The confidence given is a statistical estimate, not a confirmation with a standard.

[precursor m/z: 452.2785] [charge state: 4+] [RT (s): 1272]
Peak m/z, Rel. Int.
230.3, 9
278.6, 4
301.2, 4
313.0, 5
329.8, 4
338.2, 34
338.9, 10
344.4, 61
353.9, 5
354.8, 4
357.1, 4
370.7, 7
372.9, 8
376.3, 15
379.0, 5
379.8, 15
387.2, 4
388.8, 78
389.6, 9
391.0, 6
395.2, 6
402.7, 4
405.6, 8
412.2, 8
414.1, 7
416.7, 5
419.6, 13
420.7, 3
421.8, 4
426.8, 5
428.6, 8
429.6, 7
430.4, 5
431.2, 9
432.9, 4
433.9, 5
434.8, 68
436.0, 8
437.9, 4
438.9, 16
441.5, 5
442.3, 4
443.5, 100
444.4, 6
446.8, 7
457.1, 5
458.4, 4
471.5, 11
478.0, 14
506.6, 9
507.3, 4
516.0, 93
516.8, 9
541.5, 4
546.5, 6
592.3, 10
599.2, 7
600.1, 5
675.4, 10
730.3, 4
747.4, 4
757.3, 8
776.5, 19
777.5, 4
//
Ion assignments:
y1 +K[+229.1629]	376.3
y3 +SE	592.3
y5 +PS	776.5
y5^2+	388.8
y8^2+ +DTK[+229.1629]	675.4
b5^2+	516.0
b5^3+	344.4
b8^3+ +PSS	434.8
y5-H2O^2+	379.8
y5 M+1	777.5
Best hit: K[+229.1629]VDTK[+229.1629]PSSEK[+229.1629], 0.55; [+229.1629]-KVDTK[+229.1629]PSSEK[+229.1629], 0.20; something unlisted, 0.25
Too few site-determining ions to place the modification firmly.

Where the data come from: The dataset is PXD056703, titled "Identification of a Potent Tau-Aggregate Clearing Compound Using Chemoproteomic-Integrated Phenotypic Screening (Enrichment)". Sample from Homo sapiens. Experimental condition: strain: SH-SY5Y; material: cell lysate; extract: streptavidin enrichment of probe-labelled proteins. Digestion of the proteins employed trypsin. MS2 spectra: CID, acquired on Orbitrap Fusion Lumos. Low-resolution MS/MS; allow 0.5 m/z on fragment masses.